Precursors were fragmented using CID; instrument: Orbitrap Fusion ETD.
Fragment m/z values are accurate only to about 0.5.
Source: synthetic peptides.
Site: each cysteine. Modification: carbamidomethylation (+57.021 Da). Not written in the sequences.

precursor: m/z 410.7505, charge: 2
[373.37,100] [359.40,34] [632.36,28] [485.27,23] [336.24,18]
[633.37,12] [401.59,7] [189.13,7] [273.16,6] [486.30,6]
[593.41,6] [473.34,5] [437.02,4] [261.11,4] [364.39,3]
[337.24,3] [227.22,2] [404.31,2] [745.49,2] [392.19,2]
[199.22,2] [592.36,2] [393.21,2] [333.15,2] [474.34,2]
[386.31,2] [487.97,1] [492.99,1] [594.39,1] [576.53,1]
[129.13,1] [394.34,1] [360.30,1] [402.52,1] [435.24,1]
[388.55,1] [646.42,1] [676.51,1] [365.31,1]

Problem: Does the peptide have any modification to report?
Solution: Nope.

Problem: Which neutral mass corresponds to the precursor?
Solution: 819.486 Da. Working: subtract the proton mass 1.00728 from the m/z, then multiply by 2.

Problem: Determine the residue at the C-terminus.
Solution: Glycine, G.

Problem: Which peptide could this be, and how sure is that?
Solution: SGKLVFLG
Certainty: almost certain

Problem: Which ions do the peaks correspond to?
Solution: 189.13 -> y2 | 273.16 -> b3 | 336.24 -> y3 | 373.37 -> b7 2+ | 485.27 -> b5 | 486.30 -> b5 13C | 632.36 -> b6 | 633.37 -> b6 13C | 745.49 -> b7

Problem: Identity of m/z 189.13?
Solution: The m/z 189.13 peak is y2, meaning the last 2 residues (LG), charge 1+.